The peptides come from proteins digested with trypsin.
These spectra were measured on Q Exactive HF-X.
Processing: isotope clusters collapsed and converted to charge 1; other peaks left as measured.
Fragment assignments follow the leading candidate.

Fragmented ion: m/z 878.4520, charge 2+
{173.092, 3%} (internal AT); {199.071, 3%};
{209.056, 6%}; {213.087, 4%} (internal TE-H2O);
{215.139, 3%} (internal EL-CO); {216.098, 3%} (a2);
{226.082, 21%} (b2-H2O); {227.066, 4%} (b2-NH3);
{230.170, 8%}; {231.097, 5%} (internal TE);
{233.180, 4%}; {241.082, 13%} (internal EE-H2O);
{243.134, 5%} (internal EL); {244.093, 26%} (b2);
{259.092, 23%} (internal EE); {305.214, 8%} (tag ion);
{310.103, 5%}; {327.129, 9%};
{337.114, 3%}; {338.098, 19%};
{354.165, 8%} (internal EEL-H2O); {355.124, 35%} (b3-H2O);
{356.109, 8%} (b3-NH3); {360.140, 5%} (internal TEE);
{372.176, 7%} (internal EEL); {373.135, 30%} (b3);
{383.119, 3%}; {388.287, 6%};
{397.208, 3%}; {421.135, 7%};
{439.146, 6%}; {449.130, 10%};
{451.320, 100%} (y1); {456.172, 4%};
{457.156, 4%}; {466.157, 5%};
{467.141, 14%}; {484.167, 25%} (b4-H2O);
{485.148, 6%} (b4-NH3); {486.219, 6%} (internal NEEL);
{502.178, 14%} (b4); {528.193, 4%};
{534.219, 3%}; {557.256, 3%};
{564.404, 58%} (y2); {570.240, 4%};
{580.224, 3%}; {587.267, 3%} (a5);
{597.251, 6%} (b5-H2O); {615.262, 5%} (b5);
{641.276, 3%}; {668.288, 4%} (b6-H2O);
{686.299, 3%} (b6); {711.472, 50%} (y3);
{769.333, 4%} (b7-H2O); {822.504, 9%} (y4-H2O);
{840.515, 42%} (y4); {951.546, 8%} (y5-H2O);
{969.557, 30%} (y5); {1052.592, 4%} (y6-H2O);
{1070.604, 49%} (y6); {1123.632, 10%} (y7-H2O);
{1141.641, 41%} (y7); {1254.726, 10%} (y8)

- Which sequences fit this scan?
  ENEELATEEFLK[+304.2071]
Confidence: very strong

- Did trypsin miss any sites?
  No.